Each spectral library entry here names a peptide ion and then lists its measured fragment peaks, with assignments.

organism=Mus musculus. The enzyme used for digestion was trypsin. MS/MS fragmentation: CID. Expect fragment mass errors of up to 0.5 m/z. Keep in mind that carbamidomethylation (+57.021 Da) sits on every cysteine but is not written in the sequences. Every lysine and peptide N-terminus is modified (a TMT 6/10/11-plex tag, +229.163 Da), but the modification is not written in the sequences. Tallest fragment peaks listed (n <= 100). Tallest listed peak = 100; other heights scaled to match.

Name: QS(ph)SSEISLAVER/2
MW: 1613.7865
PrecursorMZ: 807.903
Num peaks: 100
230.2 4
330.2 3 a1
358.2 6 b1
376.2 11
427.2 14 b2-H3PO4
456.7 5
474.2 4 y4
475.1 4
505.2 10
513.2 3
514.2 5 b3-H3PO4
557.4 3
587.2 4 y5
622.2 5
634.1 7
674.3 9 y6
681.9 3
683.9 4
692.3 4
695.5 3
696.6 3
701.0 3
709.6 11
710.4 5
712.7 5
717.5 7
723.0 3
725.6 19
726.7 76
727.7 4
728.5 4
730.1 14 b5-H3PO4
732.8 3
735.0 12
736.0 3
737.0 4
740.8 7
741.8 3
742.7 4
743.6 5
744.6 11
746.7 3
747.7 3
749.9 64
766.5 6
767.8 38
769.2 15 y7-H2O
772.2 3
773.5 3
775.3 100
776.8 3
779.0 5
780.2 3
781.2 5
783.4 31
785.3 5
787.3 11 y7
788.2 6 y7 13C
789.8 25
792.3 5
793.5 5
796.0 6
797.0 3
798.7 48 parent-H2O^2
843.2 6 b6-H3PO4
862.0 3
864.3 5
880.1 4
888.7 3
895.4 4
896.4 3
912.3 6
916.4 6 y8
930.3 4 b7-H3PO4
941.3 3 b6
946.3 4
955.8 3
963.1 3
981.0 3
993.3 5
1003.3 6
1009.9 3
1025.4 3
1043.3 5
1090.4 20 y10
1091.7 3
1110.0 3
1114.4 6 b9-H3PO4
1141.5 3 b8
1159.4 16 y11-H3PO4
1160.2 4 y11-H3PO4 13C
1213.5 6 b10-H3PO4
1239.2 7
1257.4 3 y11
1342.5 10 b11-H3PO4
1358.5 6
1359.5 8
1360.5 5
1361.5 8
1362.5 6
Confidence: 85%
Also possible: QSS(ph)SEISLAVER - 10%

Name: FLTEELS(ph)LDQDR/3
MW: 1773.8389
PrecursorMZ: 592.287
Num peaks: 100
230.1 6
290.1 8 y2
351.8 5
358.1 6 y6-H3PO4^2
376.2 21
377.2 5
379.2 6
398.5 8
405.7 3
407.1 5 y6^2
414.7 15 y7-H3PO4^2
418.1 24 y3
419.2 3 y3 13C
425.3 15 b5^2
441.9 5
446.4 6
458.6 4
461.9 5
463.8 32 y7^2
470.0 8
470.8 5
473.1 11
475.9 5
477.2 7
479.1 6 y8-H3PO4^2
481.8 32 b6^2
489.1 4
490.3 13 b2
491.3 7
493.2 5
502.0 4
504.0 5
504.9 5
506.0 5
507.3 9
510.6 6
512.1 5
515.1 4 y4-H2O
516.3 84 b7-H3PO4^2
518.0 5
520.0 5
521.0 6
521.9 6
523.2 4
526.0 5
527.0 4
528.2 11 y8^2
531.8 5
533.1 100 y4
534.1 26 y4 13C
535.4 11
539.2 23
540.3 5
542.3 4
543.3 18
544.4 4
545.2 6
546.2 6
547.9 31
549.7 20
552.3 4
553.7 24
564.1 9
565.2 5
568.9 6
570.1 10
570.9 6
572.9 93 b8-H3PO4^2
574.2 60
575.2 15
576.0 5
577.2 8
578.0 9
580.3 9
583.2 46
621.8 8 b8^2
630.4 20 b9-H3PO4^2
639.1 4
646.0 16 y5
647.0 5 y5 13C
670.0 4
679.3 6
694.4 10 b10-H3PO4^2
698.2 4
715.1 11
720.3 26 b4
721.2 10 b4 13C
743.1 11 b10^2
751.9 4
813.2 30 y6
814.2 6 y6 13C
828.1 8
829.2 5
849.2 49 b5
850.4 14 b5 13C
926.1 5
962.2 4
963.1 5
1031.3 19
1032.3 8
Confidence: 99%

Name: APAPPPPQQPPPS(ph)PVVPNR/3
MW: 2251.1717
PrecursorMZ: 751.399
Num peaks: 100
376.2 6
386.1 30 y3
387.2 5 y3 13C
469.2 16 b3
470.4 8
473.4 6
484.8 6
504.2 7
512.1 5
521.3 11
521.9 12 y9^2
523.4 5
538.9 5
548.4 6
557.4 31 b9^2
566.3 7
570.5 100 y10^2
592.0 7
604.6 5
605.8 8 b10^2
608.3 5
609.5 5
616.9 5
622.5 6
630.7 5
632.1 6
635.5 6
645.4 7
651.8 8
654.4 5
656.2 9
657.1 11
663.2 9 b5 or y6-H2O
664.5 5
669.4 5
673.0 8
674.5 12
678.1 6
680.4 12
681.4 7
682.1 6
683.1 7
684.0 5
685.2 7
685.9 5
686.5 11
687.4 21
689.3 6
693.8 12 b12-H2O^2
695.1 8
698.3 15 y12^2
699.1 7
702.8 76 b12^2
705.1 5
706.9 9
724.2 7
725.4 11
727.4 49
728.6 11
729.7 6
730.5 5
731.1 6
732.0 22
733.8 21
735.7 5
737.6 14 b13-H3PO4^2
739.4 10
740.5 14
741.9 7
742.7 29
784.9 6
795.9 8
804.2 5
807.5 6
815.9 5
844.1 8 y15^2
844.9 7
880.4 5
885.4 37 b16-H3PO4^2
892.8 7
912.3 5
913.1 24
913.8 21
916.2 7
917.3 6
934.3 29 b16^2
936.3 8
942.3 12
986.3 6
1021.1 31
1041.3 6
1042.2 7
1043.3 6
1045.2 5
1060.5 8
1113.4 32 b9
1114.6 48
1139.3 7
1140.0 7
1140.7 12
Confidence: 99%